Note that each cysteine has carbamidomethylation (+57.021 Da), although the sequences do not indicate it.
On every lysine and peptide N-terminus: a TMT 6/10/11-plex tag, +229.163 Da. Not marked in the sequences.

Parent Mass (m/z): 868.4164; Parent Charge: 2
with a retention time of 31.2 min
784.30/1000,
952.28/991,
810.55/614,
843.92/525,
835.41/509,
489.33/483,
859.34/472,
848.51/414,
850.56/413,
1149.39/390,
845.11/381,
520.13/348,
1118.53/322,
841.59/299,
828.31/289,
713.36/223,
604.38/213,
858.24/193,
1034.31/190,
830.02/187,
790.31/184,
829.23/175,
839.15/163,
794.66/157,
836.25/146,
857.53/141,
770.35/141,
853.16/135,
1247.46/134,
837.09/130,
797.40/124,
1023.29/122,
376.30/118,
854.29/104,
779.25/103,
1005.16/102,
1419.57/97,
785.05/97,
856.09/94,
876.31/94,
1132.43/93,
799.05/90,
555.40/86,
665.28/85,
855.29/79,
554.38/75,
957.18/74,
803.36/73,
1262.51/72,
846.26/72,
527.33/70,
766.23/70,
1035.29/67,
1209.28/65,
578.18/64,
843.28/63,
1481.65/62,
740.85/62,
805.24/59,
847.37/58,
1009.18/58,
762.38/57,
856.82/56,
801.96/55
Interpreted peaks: 376.30 [y1], 489.33 [y2], 604.38 [y3], 790.31 [y5], 1419.57 [y10], 578.18 [b3], 665.28 [b4], 779.25 [b5], 1132.43 [b8], 1247.46 [b9], 527.33 [y7-H2O^2], 762.38 [b5-NH3], 848.51 [b6-H3PO4], 1034.31 [b8-H3PO4], 1149.39 [b9-H3PO4], 1262.51 [b10-H3PO4], 859.34 [precursor-H2O^2], 1035.29 [b8-H3PO4 isotope]
Peptide: SNFSNS[Phospho]ADDIK 0.95
Chemical formula: C65[13C]8H117N16[15N]2O28P
Calculated monoisotopic mass: 1734.8231 Da
Intensity explained: 26%
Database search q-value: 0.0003
Precursor neutral mass: 1734.818 Da

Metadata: The sample originates from Homo sapiens. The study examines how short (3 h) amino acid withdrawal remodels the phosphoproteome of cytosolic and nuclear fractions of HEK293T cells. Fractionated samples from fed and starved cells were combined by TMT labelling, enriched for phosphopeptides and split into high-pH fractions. Sample details: strain: HEK293T; material: cells; extract: phosphopeptide enrichment (Fe-NTA); fraction: 4. Enzymatic digestion was performed using trypsin. Instrument: Orbitrap Fusion Lumos (fragmentation by CID). Fragments were measured at unit resolution, so match them within 0.5 m/z.